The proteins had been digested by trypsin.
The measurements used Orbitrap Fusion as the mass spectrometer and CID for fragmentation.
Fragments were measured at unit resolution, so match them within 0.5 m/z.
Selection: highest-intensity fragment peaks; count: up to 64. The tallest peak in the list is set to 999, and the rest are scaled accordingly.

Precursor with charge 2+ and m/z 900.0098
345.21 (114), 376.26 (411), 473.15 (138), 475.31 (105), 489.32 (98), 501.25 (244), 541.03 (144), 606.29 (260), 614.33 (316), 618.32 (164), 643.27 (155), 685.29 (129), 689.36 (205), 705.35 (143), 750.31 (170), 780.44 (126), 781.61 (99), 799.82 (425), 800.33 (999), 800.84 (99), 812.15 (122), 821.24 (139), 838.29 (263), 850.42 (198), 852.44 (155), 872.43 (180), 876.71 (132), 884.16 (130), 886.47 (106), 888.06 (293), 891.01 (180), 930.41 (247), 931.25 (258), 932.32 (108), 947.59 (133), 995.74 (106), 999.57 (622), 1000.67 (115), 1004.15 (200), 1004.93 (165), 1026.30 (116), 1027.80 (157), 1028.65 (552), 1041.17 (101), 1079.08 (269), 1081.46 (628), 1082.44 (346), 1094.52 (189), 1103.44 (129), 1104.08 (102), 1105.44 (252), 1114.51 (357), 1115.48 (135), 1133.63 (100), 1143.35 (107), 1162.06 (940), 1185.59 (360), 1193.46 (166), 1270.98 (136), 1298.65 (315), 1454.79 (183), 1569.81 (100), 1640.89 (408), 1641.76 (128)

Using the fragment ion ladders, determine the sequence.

A neutral mass of 1798.005 Da follows from the precursor at m/z 900.0098 with charge 2+.

We read the y series from the C-terminus, starting from water plus a proton (19.018):
y1 376.26: +357.24 = K(+229.16)
y3 606.29: +230.03 = a gap, perhaps D + D, or E + T, or M + V
y4 705.35: +99.06 = V
y5 852.44: +147.09 = F
y6 999.57: +147.13 = F
y7 1114.51: +114.94 = D
y8 1185.59: +71.08 = A
y9 1298.65: +113.06 = L/I
y? 1454.79: +156.14 = a gap, perhaps R, or G + V
From the end of the y ladder to the whole peptide (MH+): 344.22 = D with the terminal +229.16

The b ladder begins at 1.007 (a proton) and is read from the N-terminus:
b1 345.21: +344.20 = D with the terminal +229.16
b? 501.25: +156.04 = a gap, perhaps R, or G + V
b? 614.33: +113.08 = L/I
b? 685.29: +70.96 = A
b? 800.33: +115.04 = D
b? 947.59: +147.26 = F
b? 1094.52: +146.93 = F
b? 1193.46: +98.94 = V
Step from the last b ion to MH+ less water: 587.54 = a gap of unknown composition

Putting the steps together: [+229.1629]-D(156.04 Da)LADFFV(230.03 Da)K[+229.1629]. This is not a full sequence. Any L could be I.

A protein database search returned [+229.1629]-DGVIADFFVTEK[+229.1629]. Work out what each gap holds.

The gap of 156.04 is GV, calculated 156.090.
The gap of 230.03 is TE, calculated 230.090.
The whole peptide comes to 1797.992 Da, against 1798.005 measured.

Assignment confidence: 0.99
Fragment annotation: 376.26 -> y1, 606.29 -> y3, 705.35 -> y4, 852.44 -> y5, 999.57 -> y6, 1114.51 -> y7, 1185.59 -> y8, 1298.65 -> y9, 1454.79 -> y11, 345.21 -> b1, 501.25 -> b3, 614.33 -> b4, 685.29 -> b5, 800.33 -> b6, 947.59 -> b7, 1094.52 -> b8, 1193.46 -> b9, 473.15 -> a3, 891.01 -> precursor-H2O²⁺, 1000.67 -> y6 13C, 1115.48 -> y7 13C